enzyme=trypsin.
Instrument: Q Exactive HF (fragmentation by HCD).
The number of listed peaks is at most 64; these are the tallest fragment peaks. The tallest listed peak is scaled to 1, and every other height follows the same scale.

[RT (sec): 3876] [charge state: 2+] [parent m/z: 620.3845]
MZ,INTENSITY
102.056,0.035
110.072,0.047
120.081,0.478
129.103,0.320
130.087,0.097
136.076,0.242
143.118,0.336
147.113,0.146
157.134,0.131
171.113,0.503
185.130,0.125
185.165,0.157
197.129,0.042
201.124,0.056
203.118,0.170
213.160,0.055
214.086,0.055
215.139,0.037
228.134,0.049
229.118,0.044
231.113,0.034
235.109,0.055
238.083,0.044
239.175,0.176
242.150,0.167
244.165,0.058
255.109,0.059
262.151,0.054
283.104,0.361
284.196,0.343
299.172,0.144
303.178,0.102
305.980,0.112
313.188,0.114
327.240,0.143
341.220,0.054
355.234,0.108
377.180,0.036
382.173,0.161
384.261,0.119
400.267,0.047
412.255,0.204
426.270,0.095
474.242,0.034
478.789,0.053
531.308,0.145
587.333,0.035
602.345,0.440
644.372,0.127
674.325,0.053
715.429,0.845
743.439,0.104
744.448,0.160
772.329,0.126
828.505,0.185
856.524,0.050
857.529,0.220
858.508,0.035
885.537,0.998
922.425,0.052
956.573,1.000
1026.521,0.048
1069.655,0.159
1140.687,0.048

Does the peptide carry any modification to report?
None to report.

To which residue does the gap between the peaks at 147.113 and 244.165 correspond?
Delta = 97.052; match: proline (P) (residue mass 97.053).

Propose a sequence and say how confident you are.
VAIAGIIAMRPK
Reliability: 0.99

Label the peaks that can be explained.
y1-H2O at 129.103, y1-NH3 at 130.087, a2 at 143.118, y1 at 147.113, int. AI-CO at 157.134, b2 at 171.113, int. AI at 185.130, int. IAG at 242.150, y2 at 244.165, b3 at 284.196, int. AIAG at 313.188, a4 at 327.240, b4 at 355.234, a5 at 384.261, y3 at 400.267, b5 at 412.255, y9 2+ at 478.789, y4 at 531.308, y5 at 602.345, y6 at 715.429, y7 at 828.505, y8 at 885.537, y9 at 956.573, y10 at 1069.655, y11 at 1140.687

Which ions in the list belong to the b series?
b2, b3, b4 and b5.

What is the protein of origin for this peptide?
Energy-coupling factor transporter ATP-binding protein EcfA1 (ecfA1, Q18CJ0), residues 151 to 162.